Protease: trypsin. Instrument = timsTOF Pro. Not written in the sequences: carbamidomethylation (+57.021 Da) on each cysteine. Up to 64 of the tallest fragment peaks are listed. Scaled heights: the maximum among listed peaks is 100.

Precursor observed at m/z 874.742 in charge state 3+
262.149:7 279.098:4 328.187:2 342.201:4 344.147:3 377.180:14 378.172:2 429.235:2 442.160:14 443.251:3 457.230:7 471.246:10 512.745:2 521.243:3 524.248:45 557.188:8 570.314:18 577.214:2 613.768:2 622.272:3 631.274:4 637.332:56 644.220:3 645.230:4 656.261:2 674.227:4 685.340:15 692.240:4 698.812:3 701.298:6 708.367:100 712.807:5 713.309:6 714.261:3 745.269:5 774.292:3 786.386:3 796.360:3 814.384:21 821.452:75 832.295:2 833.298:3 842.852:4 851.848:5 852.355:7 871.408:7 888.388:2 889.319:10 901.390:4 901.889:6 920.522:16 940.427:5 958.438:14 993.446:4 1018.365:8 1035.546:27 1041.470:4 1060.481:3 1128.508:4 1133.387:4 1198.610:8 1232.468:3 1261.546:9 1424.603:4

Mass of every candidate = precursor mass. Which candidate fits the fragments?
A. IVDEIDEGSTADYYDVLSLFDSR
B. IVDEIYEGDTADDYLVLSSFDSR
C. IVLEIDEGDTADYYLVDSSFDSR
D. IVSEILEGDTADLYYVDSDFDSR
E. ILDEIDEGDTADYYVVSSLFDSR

A fits best. b and y ions matched to peaks: 11 for A, 6 for B, 3 for C, 4 for D and 6 for E.

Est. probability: 0.99
Annotation:
y(2): 262.149
y(3): 377.180
y(4): 524.248
y(5): 637.332
b(3): 328.187
b(4): 457.230
b(5): 570.314
b(6): 685.340
b(7): 814.384
b(8): 871.408
b(9): 958.438
b(9)-H2O: 940.427
b(10)-H2O: 1041.470
a(4): 429.235
a(7): 786.386
int. VDE: 344.147
int. DYY: 442.160
int. DYYD: 557.188